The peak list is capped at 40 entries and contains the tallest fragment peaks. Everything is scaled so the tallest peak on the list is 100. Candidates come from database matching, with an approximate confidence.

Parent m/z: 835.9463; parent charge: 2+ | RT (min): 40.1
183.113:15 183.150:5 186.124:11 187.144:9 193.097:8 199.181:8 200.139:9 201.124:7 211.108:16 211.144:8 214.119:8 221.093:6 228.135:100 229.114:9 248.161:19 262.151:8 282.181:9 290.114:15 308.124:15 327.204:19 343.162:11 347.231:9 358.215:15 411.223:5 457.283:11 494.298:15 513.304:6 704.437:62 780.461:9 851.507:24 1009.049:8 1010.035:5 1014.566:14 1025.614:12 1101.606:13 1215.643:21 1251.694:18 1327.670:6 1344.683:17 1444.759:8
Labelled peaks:
* 248.161 = y2
* 347.231 = y3
* 494.298 = y4
* 704.437 = y6
* 851.507 = y7
* 1014.566 = y8
* 1101.606 = y9
* 1215.643 = y10
* 1344.683 = y11
* 228.135 = b2
* 327.204 = b3
* 1327.670 = y11-NH3
* 211.108 = b2-NH3
* 200.139 = a2
* 183.113 = int(VT-H2O)
* 183.150 = int(PL-CO)
* 186.124 = int(NV-CO)
* 201.124 = int(VT)
* 211.144 = int(PL)
* 214.119 = int(NV)
* 343.162 = int(NVE)
* 358.215 = int(FPL)
* 457.283 = int(PLFV)
Proposed peptides:
- LNVENSYFPLFVTK, 99%
PTMs: none
Error: +3.9 ppm
Intensity explained: 73%
Cleavages seen: 10 of 13
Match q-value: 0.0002

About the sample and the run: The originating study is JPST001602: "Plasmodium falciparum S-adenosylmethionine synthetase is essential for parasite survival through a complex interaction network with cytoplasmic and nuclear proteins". Digestion protease: trypsin. Fragmentation: HCD.